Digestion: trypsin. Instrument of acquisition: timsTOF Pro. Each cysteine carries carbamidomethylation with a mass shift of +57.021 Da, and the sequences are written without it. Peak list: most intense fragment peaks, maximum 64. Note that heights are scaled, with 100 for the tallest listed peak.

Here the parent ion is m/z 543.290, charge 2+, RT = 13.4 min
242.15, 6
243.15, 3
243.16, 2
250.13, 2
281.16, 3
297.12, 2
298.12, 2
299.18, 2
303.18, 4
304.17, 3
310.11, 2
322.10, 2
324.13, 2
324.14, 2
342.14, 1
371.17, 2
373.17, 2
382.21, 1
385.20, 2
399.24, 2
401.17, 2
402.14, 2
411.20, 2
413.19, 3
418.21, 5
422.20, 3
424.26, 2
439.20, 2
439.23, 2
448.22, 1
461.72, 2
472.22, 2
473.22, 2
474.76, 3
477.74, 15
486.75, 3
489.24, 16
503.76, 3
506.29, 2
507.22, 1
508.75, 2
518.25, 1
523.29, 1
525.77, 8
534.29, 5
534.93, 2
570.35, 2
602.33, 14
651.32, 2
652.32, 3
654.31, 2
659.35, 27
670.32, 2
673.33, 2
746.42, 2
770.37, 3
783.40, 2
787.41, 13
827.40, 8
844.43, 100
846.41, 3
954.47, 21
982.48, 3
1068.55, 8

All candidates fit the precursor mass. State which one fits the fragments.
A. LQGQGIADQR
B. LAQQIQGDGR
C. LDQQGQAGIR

A (LQGQGIADQR). Number of matched b and y ions: 10 for A, 1 for B and 2 for C.

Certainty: near certain, 99%
Assigned peaks:
b2	242.15
b3-H2O	281.16
y2	303.18
int. QGQG	371.17
y7-H2O++	385.20
y3-NH3	401.17
y3	418.21
y4-NH3	472.22
y9-H2O++	477.74
y9++	486.75
y4	489.24
prec-H2O++	534.29
y5	602.33
y6	659.35
b8	783.40
y7	787.41
y8-NH3	827.40
y8	844.43
y9-H2O	954.47